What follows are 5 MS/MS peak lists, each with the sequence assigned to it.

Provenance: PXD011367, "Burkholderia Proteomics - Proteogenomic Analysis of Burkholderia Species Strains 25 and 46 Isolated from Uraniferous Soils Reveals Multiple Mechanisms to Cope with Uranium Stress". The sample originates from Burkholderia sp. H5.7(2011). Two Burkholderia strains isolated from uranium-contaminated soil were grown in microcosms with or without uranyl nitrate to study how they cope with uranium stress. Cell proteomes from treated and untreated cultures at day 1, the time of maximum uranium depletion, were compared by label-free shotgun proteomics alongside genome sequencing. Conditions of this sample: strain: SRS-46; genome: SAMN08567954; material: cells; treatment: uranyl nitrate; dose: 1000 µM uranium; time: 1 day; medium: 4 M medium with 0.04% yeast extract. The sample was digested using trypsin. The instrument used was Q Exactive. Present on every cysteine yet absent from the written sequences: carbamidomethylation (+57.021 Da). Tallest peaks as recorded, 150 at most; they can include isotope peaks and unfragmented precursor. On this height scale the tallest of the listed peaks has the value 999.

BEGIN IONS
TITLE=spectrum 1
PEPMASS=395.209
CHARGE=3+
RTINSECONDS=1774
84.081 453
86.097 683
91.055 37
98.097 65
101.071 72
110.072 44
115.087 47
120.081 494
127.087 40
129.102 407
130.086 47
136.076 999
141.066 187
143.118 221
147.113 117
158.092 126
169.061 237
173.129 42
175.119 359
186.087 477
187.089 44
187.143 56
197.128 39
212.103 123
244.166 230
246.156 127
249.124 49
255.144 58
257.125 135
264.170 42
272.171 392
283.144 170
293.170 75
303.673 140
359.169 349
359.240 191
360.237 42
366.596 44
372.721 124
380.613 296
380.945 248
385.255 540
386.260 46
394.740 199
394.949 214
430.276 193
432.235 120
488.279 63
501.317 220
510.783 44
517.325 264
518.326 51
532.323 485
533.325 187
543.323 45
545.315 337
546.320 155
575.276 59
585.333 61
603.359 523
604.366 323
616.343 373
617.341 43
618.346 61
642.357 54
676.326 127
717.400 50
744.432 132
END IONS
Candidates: {"YFEKDAALAR": "99%"}
Elemental formula: C54H82N14O16
Intensity explained: 36%
Cleavages seen: 8 of 9
Annotated peaks:
Y immonium 136.08
L/I immonium 86.10
F immonium 120.08
K-NH3 immonium 84.08
y6 616.34
y1 175.12
y5 501.32
y4 430.28
y3 359.24
a2 283.14
y7 744.43
y2 246.16
y1-NH3 158.09
y7²⁺ 372.72
y9²⁺ 510.78
y6+i 617.34

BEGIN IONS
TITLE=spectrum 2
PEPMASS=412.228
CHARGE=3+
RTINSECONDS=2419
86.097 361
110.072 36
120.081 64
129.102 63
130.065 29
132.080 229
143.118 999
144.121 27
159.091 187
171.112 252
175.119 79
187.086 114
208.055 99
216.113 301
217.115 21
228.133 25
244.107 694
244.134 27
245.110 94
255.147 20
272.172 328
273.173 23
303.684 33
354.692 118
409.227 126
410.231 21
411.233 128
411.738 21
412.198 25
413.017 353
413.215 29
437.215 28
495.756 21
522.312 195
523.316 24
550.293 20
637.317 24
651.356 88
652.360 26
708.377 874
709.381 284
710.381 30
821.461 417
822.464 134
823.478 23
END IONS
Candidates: {"AVGWIGELHPR": "99%"}
Elemental formula: C57H87N17O14
Intensity explained: 82%
Cleavages seen: 9 of 10
Annotated peaks:
a2 143.12
y6 708.38
GW internal 244.11
y7 821.46
L/I immonium 86.10
y2 272.17
GW-CO internal 216.11
y6+i 709.38
b2 171.11
y4 522.31
W immonium 159.09
y7+i 822.46
y3 409.23
y6²⁺ 354.69
GW internal+i 245.11
y5 651.36
y1 175.12
H immonium 110.07
y6+2i 710.38
GELH internal 437.22
a2+i 144.12
y5+i 652.36
b3 228.13
y4+i 523.32
y2+i 273.17
GW-CO internal+i 217.12
y3+i 410.23
y8-NH3²⁺ 495.76
y2-NH3 255.15

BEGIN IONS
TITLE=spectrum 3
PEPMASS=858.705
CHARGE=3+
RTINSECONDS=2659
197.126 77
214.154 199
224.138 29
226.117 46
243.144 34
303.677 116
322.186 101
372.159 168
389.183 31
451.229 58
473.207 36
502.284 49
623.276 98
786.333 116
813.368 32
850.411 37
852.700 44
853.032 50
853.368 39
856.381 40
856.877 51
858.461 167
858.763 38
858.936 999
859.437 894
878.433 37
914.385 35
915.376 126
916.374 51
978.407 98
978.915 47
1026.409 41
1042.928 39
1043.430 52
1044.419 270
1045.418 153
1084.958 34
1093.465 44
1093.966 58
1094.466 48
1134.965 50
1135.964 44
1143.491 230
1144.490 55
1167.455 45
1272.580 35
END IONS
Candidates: {"QIM[Oxidation]TEEDYYNKVEEYGDEFR": "99%"}
Elemental formula: C112H160N26O42S
Intensity explained: 48%
Cleavages seen: 12 of 19
Annotated peaks:
y8 1044.42
y9 1143.49
a2 214.15
b3-NH3 372.16
y8+i 1045.42
y7 915.38
y6 786.33
y2 322.19
y5 623.28
y15²⁺ 978.41
y17²⁺+i 1093.97
y3 451.23
y9+i 1144.49
y16²⁺+i 1043.43
y13²⁺+i 856.88
y7+i 916.37
parent-H2O³⁺+i 853.03
y17²⁺+2i 1094.47
y15²⁺+i 978.92
y3²⁺ 226.12
parent-H2O³⁺ 852.70
y17²⁺ 1093.47
b8 1026.41
y13²⁺ 856.38
parent-H2O³⁺+2i 853.37
y16²⁺ 1042.93
b4-NH3 473.21
y17-NH3²⁺ 1084.96
NK internal 243.14
b3 389.18
b2-H2O 224.14

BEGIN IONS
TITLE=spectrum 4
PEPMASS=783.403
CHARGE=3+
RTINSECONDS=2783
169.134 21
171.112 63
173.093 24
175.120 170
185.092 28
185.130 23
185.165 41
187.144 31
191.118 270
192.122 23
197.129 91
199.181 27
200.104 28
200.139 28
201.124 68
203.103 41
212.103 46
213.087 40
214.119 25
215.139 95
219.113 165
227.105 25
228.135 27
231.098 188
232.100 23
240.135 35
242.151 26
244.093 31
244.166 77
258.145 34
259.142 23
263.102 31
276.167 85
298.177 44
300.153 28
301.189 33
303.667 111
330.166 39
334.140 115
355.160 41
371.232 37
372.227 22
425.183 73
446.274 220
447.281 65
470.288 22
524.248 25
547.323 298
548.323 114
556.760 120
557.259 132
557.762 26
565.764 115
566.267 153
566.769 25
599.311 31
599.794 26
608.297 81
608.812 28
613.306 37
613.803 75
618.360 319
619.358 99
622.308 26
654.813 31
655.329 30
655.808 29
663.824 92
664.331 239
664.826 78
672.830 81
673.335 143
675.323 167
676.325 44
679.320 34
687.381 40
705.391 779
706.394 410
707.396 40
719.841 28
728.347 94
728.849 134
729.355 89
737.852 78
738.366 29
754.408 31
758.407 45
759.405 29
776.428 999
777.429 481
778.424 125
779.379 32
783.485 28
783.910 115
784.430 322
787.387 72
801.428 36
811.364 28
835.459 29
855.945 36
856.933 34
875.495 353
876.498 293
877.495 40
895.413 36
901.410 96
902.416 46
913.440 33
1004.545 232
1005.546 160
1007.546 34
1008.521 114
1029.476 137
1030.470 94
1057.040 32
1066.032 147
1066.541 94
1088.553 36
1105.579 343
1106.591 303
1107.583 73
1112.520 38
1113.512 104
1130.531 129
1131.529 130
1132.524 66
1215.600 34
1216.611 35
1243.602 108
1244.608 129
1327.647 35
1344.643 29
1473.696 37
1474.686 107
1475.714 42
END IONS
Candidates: {"AFDANRPEQTLTEVASATGLTR": "99%"}
Elemental formula: C99H162N30O36
Intensity explained: 73%
Cleavages seen: 16 of 21
Protein match: IclR family transcriptional regulator (WI38_28375, A0A102LKK1)
Annotated peaks:
y8 776.43
y7 705.39
y8+i 777.43
y7+i 706.39
y9 875.50
y11 1105.58
y6 618.36
y11+i 1106.59
y5 547.32
y9+i 876.50
a2 191.12
y10 1004.55
y4 446.27
TE internal 231.10
y1 175.12
b6 675.32
b2 219.11
y10+i 1005.55
b10²⁺+i 566.27
b9 1029.48
b13-NH3²⁺ 728.85
b10-NH3²⁺ 557.26
b10+i 1131.53
b11+i 1244.61
b10 1130.53
b10-H2O²⁺ 556.76
b3 334.14
b10²⁺ 565.76
y5+i 548.32
b11 1243.60
b10-NH3 1113.51
y6+i 619.36
b8 901.41
TL internal 215.14
b13-H2O²⁺ 728.35
b12-H2O²⁺ 663.82
TL-H2O internal 197.13
b13-NH3²⁺+i 729.36
y2 276.17
b12²⁺ 672.83
b10+2i 1132.52
y4+i 447.28
VA internal 171.11
b8+i 902.42
y8-H2O 758.41
b6+i 676.33
TE-CO internal 203.10
PEQ internal 355.16
y9+2i 877.50
TE-H2O internal 213.09
y7+2i 707.40
y7-H2O 687.38
TEV internal 330.17
b10-H2O 1112.52
b13 1473.70
b11-H2O²⁺ 613.31
y11-NH3 1088.55
VAS-H2O internal 240.14
VAS internal 258.15
y20-NH3²⁺ 1057.04
FD internal 263.10
TL-CO internal 187.14
y8-H2O+i 759.41
b12 1344.64
EVA internal 300.15
b11²⁺ 622.31
b10-NH3²⁺+i 557.76
PE internal 227.11
b10²⁺+2i 566.77
AT internal 173.09
y2-NH3 259.14
a2+i 192.12
TE internal+i 232.10
y3-NH3 372.23

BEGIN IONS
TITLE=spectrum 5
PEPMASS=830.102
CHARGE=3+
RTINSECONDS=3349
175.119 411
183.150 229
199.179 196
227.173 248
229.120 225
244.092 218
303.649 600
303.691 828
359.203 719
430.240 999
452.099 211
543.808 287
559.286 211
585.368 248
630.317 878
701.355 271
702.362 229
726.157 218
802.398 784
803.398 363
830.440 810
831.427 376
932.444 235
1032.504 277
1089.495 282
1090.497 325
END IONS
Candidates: {"ILVDQLSVFAALEGTETAAEAPSR": "90%"}
Elemental formula: C109H178N28O38
Intensity explained: 60%
Cleavages seen: 10 of 23
Annotated peaks:
y4 430.24
y6 630.32
y8 802.40
y3 359.20
y1 175.12
y8+i 803.40
y11+i 1090.50
y11 1089.50
y10 1032.50
y7 701.36
b2 227.17
y7+i 702.36
DQ internal 244.09
y5 559.29
a2 199.18